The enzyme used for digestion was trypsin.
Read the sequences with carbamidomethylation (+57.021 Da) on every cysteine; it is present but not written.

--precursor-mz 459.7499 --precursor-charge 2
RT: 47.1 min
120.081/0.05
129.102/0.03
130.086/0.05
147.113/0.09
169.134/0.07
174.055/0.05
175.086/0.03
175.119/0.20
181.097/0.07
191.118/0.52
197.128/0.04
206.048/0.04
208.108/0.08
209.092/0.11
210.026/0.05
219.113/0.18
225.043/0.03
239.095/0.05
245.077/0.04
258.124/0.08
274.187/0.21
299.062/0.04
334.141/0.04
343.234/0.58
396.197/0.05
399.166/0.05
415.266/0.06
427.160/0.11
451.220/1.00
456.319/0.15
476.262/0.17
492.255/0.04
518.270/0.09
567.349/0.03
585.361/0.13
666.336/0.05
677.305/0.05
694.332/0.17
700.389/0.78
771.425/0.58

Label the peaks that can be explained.
y6 700.389 | y7 771.425 | y3 343.234 | a2 191.118 | b2 219.113 | y4 456.319 | y5 585.361 | y1 147.113 | int PV-CO 169.134 | y1-NH3 130.086 | imm. F 120.081 | b3 334.141 | int DE 245.077 | int PV 197.128 | y1-H2O 129.102 | y5-H2O 567.349

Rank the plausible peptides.
FADELPVK (confidence 99%)

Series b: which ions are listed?
b2 and b3.

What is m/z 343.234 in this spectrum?
The signal at m/z 343.234 corresponds to y3, namely the last 3 residues (PVK), charge 1+.